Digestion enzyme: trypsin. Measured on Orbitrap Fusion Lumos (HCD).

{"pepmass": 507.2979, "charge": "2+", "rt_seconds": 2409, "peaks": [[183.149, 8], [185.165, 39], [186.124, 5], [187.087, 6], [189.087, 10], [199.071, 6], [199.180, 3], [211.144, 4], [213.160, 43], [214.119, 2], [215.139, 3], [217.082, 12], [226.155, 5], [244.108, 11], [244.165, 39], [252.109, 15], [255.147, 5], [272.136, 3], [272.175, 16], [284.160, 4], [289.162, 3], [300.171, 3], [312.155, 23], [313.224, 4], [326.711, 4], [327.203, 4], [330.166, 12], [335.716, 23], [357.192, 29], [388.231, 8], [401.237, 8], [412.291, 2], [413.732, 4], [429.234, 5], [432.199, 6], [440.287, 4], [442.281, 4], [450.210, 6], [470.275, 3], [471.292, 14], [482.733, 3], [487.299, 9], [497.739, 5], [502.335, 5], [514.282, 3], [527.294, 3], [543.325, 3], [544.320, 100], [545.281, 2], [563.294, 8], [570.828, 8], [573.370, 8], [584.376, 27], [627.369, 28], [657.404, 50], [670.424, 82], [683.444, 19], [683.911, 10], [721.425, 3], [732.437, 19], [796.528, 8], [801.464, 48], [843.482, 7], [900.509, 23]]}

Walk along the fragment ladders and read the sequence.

Neutral precursor mass: 1012.581 Da, from m/z 507.2979 at charge 2+.

In the y series, reading runs from the C-terminus and begins at water plus a proton (19.018):
y2 289.162: +270.144 = a gap that could be N + R
y3 388.231: +99.069 = V
y4 487.299: +99.068 = V
y5 544.320: +57.021 = G
y6 657.404: +113.084 = L/I
y7 843.482: +186.078 = W
y8 900.509: +57.027 = G
Beyond the last y ion, up to the whole peptide (MH+): 113.08 = L/I

b ladder from the N-terminus, baseline proton = 1.007:
b(n) 357.192: +356.185 = a gap (residues unknown)
b(n) 470.275: +113.083 = L/I
b(n) 527.294: +57.019 = G

So far the sequence reads LGWLGVV<270.144>, with masses in place of the unread parts. L = Leu or Ile.

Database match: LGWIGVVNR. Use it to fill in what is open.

Gap 270.144 -> NR (270.144)
Its calculated mass is 1012.582 Da, and the precursor gives 1012.581.

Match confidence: very strong
Peaks accounted for: 289.162 y2 | 388.231 y3 | 487.299 y4 | 544.320 y5 | 657.404 y6 | 843.482 y7 | 900.509 y8 | 357.192 b3 | 470.275 b4 | 527.294 b5 | 272.136 y2-NH3 | 413.732 y7-NH3²⁺ | 442.281 a4